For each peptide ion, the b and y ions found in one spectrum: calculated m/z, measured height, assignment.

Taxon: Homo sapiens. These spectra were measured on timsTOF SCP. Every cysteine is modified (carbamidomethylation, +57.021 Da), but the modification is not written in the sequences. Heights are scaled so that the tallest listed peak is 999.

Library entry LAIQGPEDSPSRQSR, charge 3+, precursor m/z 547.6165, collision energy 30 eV
298.2125 225 b3
390.2096 192 y3
409.2174 342 y7²⁺
426.2711 125 b4
466.7309 225 y8²⁺
531.2521 156 y9²⁺
546.3107 309 y4
579.7785 532 y10²⁺
608.2892 999 y11²⁺
626.3200 206 b12²⁺
672.3185 436 y12²⁺
728.8606 492 y13²⁺
730.3954 144 y6
764.3792 196 y14²⁺
817.4275 102 y7
1215.5713 71 y11

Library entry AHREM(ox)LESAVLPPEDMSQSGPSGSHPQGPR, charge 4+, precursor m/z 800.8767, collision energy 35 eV
442.2082 478 b7²⁺
457.2518 225 y4
485.7242 478 b8²⁺
521.2427 616 b9²⁺
538.7653 442 y11²⁺
554.3045 166 y5
570.7770 999 b10²⁺
627.3190 363 b11²⁺
641.2824 272 b5
675.8453 434 b12²⁺
691.3635 201 y6
754.3665 276 b6
755.3468 549 y15²⁺
778.3954 130 y7
812.8603 91 y16²⁺
877.3815 308 y17²⁺
883.4091 36 b7
925.9080 355 y18²⁺
974.4343 932 y19²⁺
1030.9763 134 y20²⁺
1041.4781 95 b9
1076.5232 190 y11
1080.5106 134 y21²⁺
1091.4988 201 b20²⁺
1140.5466 95 b10
1159.5452 355 y23²⁺
1253.6307 419 b11

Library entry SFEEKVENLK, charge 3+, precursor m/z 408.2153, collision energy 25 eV
364.1503 584 b3
365.7265 879 y6²⁺
374.2398 704 y3
430.2478 603 y7²⁺
482.2245 358 b8²⁺
493.1929 402 b4
494.7691 484 y8²⁺
503.2824 999 y4
568.3033 792 y9²⁺
602.3508 540 y5
730.4457 779 y6
859.4883 327 y7
988.5309 258 y8

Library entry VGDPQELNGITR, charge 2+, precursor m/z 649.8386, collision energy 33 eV
272.1241 236 b3
276.1666 290 y2
369.1768 290 b4
389.2507 302 y3
446.2722 230 y4
497.2354 416 b5
560.3151 819 y5
626.2780 432 b6
673.3992 274 y6
739.3621 353 b7
802.4418 999 y7
853.4050 186 b8
910.4265 353 b9
930.5003 277 y8
1023.5106 95 b10
1027.5531 227 y9
1142.5801 211 y10
1199.6014 151 y11

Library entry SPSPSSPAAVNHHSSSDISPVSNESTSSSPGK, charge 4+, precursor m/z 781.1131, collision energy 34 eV
301.1870 477 y3
369.1768 533 b4
456.2089 50 b5
475.2511 738 y5
497.2278 494 y10²⁺
540.7438 516 y11²⁺
543.2409 394 b6
562.2831 355 y6
638.8044 727 y13²⁺
640.2937 494 b7
663.3308 505 y7
682.3204 450 y14²⁺
738.8625 67 y15²⁺
750.3628 305 y8
765.8502 505 b16²⁺
782.3679 572 b9
823.3637 572 b17²⁺
879.4054 222 y9
879.9057 810 b18²⁺
923.4218 999 b19²⁺
993.4484 228 y10
1080.4803 416 y11
1356.6292 205 b14

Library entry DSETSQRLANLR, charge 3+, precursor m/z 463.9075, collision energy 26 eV
288.2030 306 y2
402.2459 360 y3
435.7670 366 y7²⁺
473.2831 306 y4
479.2831 390 y8²⁺
529.8069 999 y9²⁺
551.7598 346 b10²⁺
586.3671 176 y5
594.3282 629 y10²⁺
637.8442 340 y11²⁺

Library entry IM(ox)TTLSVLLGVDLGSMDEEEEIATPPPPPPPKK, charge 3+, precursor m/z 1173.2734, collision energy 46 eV
362.1744 539 b3
463.2221 442 b4
477.7922 999 y9²⁺
576.3062 477 b5
760.4716 610 y7
762.4066 804 b7
857.5244 88 y8
875.4907 442 b8
935.9753 575 y17²⁺
954.5771 203 y9
988.5747 619 b9
1045.5962 964 b10
1055.6248 521 y10
1187.5778 451 y22²⁺
1237.1119 654 y23²⁺
1265.6227 813 y24²⁺
1372.7756 539 b13

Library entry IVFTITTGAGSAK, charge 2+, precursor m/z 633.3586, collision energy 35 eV
433.2405 999 y5
461.2758 674 b4
490.2620 797 y6
692.3574 988 y8
805.4414 853 y9
1053.5575 584 y11

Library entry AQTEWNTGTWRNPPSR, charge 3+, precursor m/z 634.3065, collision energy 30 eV
301.1506 306 b3
359.2037 402 y3
430.1932 313 b4
456.2565 192 y4
456.7436 347 y7²⁺
535.7781 100 y9²⁺
570.2994 236 y5
586.3020 37 y10²⁺
616.2726 262 b5
643.3234 365 y11²⁺
723.3315 498 b12²⁺
736.3631 586 y12²⁺
800.8844 265 y13²⁺
851.4083 999 y14²⁺
863.9003 291 b15²⁺
915.4375 394 y15²⁺

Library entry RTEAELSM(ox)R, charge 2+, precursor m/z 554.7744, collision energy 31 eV
387.1987 439 b3
458.2358 176 b4
522.2704 353 y4
587.2784 394 b5
651.3130 422 y5
722.3502 999 y6
787.3945 31 b7
934.4299 415 b8
952.4404 557 y8

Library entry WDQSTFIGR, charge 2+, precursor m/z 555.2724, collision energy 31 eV
232.1404 695 y2
302.1135 465 b2
345.2245 477 y3
430.1721 551 b3
492.2929 459 y4
593.3406 287 y5
680.3726 999 y6
765.3203 362 b6
808.4312 591 y7
923.4581 781 y8

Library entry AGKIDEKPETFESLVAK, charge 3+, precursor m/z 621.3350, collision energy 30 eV
257.1608 736 b3
317.2183 946 y3
370.2449 955 b4
430.3024 719 y4
484.7560 657 b9²⁺
485.2718 473 b5
517.3344 789 y5
560.7979 999 y10²⁺
624.8453 622 y11²⁺
646.3770 508 y6
673.3353 868 b12²⁺
689.3666 771 y12²⁺
716.8514 876 b13²⁺
742.4094 798 b7
746.8801 806 y13²⁺
773.3934 789 b14²⁺
793.4454 710 y7
803.4222 929 y14²⁺
858.4462 315 b16²⁺
894.4931 911 y8
1023.5357 88 y9
1069.5524 500 b10
1120.5885 237 y10

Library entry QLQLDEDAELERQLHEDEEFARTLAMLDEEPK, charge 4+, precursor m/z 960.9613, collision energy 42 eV
244.1656 999 y2
370.2085 581 b3
483.2926 694 b4
502.2508 588 y4
727.3621 425 b6
889.9351 730 y15²⁺
913.4261 517 b8